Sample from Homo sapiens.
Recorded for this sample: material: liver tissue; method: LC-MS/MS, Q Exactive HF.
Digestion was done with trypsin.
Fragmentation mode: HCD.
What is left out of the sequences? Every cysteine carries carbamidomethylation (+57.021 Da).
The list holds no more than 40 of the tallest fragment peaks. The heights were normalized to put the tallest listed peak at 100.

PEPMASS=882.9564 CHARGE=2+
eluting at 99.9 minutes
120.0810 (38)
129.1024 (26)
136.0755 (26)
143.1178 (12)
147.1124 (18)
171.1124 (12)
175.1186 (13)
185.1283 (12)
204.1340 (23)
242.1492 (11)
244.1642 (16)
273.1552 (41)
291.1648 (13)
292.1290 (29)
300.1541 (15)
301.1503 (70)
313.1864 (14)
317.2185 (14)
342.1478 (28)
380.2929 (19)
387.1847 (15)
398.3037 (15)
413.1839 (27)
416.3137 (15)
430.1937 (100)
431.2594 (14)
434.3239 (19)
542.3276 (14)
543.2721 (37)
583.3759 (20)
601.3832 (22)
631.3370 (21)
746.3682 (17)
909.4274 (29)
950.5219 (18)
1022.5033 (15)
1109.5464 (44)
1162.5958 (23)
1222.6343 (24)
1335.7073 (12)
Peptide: (carb)-SGIEILSLYDAENLGK
Probability correct: 0.99
Mods: carbamylation on the N-terminus
Molecular formula: C77H125N19O28
Precursor error: +2.3 ppm
Explained intensity: 60%
Cleavages seen: 12 of 15
From protein: Long-chain-fatty-acid--CoA ligase 5 (ACSL5, Q9ULC5)
Species: Homo sapiens
Marked peaks:
120.0810 (38) <none>
129.1024 (26) <y1-H2O>
136.0755 (26) <Imm-Y>
143.1178 (12) <internal GI-CO>
147.1124 (18) <y1>
171.1124 (12) <internal GI>
175.1186 (13) <none>
185.1283 (12) <none>
204.1340 (23) <y2>
242.1492 (11) <none>
244.1642 (16) <none>
273.1552 (41) <a3>
291.1648 (13) <none>
292.1290 (29) <none>
300.1541 (15) <internal GIE>
301.1503 (70) <b3>
313.1864 (14) <none>
317.2185 (14) <y3>
342.1478 (28) <none>
380.2929 (19) <none>
387.1847 (15) <none>
398.3037 (15) <none>
413.1839 (27) <none>
416.3137 (15) <none>
430.1937 (100) <b4>
431.2594 (14) <y4>
434.3239 (19) <none>
542.3276 (14) <none>
543.2721 (37) <b5>
583.3759 (20) <none>
601.3832 (22) <none>
631.3370 (21) <y6>
746.3682 (17) <y7>
909.4274 (29) <y8>
950.5219 (18) <none>
1022.5033 (15) <y9>
1109.5464 (44) <y10>
1162.5958 (23) <none>
1222.6343 (24) <y11>
1335.7073 (12) <y12>